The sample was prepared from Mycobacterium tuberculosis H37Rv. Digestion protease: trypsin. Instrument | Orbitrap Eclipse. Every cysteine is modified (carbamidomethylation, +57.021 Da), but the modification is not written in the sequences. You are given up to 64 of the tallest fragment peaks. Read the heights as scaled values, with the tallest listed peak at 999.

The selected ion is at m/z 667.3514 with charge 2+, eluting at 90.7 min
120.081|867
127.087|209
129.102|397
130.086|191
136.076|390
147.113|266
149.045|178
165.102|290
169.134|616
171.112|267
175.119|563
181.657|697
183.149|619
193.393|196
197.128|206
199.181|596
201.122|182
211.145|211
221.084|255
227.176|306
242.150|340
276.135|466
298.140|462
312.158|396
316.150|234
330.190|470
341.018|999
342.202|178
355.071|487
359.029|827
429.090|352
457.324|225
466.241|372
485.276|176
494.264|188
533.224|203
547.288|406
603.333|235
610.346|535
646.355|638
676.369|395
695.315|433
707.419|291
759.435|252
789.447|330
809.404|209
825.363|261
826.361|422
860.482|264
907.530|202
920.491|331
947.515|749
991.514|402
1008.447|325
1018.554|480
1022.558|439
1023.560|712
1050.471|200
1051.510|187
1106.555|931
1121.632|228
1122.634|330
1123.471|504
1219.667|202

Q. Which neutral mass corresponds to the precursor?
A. It is 1332.688 Da, since (m/z − 1.00728) × 2 gives that value.

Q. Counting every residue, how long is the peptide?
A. The peptide has 13 residues.

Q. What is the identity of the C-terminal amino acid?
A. Residue: arginine (R).

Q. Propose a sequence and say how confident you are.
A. {"DSLASTLVAATER": "confident"}

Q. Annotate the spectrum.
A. y1 at 175.119; b3-H2O at 298.140; b3 at 316.150; y5 at 547.288; y6 at 646.355; y7 at 759.435; y8 at 860.482; y9 at 947.515; y10 at 1018.554
Probably co-isolated: IIDAMILTTGER (2+, m/z 666.86): b2 at 227.176; b3 at 342.202; y7 at 789.447; y8 at 920.491; y10 at 1106.555